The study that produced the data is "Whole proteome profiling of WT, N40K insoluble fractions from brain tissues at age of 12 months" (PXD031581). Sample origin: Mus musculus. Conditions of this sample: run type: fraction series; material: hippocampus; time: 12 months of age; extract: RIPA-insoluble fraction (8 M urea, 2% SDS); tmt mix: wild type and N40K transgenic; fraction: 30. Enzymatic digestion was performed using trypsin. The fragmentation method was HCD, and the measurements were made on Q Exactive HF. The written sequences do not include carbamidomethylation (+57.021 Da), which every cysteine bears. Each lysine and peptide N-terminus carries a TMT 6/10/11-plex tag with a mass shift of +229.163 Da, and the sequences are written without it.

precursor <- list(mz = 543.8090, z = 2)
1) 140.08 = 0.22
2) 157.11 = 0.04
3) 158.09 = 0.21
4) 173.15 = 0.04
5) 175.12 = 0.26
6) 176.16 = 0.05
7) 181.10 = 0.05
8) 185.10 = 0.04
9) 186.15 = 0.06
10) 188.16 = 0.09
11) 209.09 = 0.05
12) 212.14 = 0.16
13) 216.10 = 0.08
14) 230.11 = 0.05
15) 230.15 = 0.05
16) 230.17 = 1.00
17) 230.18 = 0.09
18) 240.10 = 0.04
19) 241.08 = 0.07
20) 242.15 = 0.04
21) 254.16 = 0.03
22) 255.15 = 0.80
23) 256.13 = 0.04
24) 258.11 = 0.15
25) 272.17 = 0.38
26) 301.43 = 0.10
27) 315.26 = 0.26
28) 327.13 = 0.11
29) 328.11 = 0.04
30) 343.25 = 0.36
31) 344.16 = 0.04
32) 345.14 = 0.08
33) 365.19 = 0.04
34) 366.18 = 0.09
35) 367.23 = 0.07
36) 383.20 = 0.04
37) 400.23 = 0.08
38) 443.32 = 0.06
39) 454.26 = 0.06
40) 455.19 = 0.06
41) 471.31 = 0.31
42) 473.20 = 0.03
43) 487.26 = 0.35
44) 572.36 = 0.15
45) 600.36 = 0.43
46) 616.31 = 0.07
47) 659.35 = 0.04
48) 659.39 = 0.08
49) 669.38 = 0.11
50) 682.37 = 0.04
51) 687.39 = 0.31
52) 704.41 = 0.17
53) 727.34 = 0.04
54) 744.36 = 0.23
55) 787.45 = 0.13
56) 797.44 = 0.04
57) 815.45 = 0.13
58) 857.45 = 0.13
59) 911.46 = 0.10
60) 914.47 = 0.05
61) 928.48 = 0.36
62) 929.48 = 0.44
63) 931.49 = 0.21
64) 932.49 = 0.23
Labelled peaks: 175.12 -> y1 +R; 272.17 -> y2 +P; 400.23 -> y3 +Q; 487.26 -> y4 +S; 616.31 -> y5 +E; 744.36 -> y6 +Q; 343.25 -> b1 +I; 471.31 -> b2 +Q; 600.36 -> b3 +E; 687.39 -> b4 +S; 815.45 -> b5 +Q; 157.11 -> y1-H2O; 158.09 -> y1-NH3; 254.16 -> y2-H2O; 255.15 -> y2-NH3; 383.20 -> y3-NH3; 727.34 -> y6-NH3; 669.38 -> b4-H2O; 797.44 -> b5-H2O; 315.26 -> a1; 443.32 -> a2; 572.36 -> a3; 659.39 -> a4; 787.45 -> a5; 216.10 -> SQ internal; 230.11 -> QE-CO internal; 240.10 -> QE-H2O internal; 258.11 -> QE internal; 327.13 -> QES-H2O internal; 345.14 -> QES internal; 473.20 -> QESQ internal; 230.17 -> cleaved tag
Proposed peptides:
* IQESQPR (prob. 99%)
Modifications: only the fixed ones | Calculated mass: 1085.6032 Da | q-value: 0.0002 | Protein match: Serine incorporator 1 (Serinc1, Q9QZI8) | Species: Mus musculus | Measured neutral mass: 1085.603 Da | Stretches of unproven order: none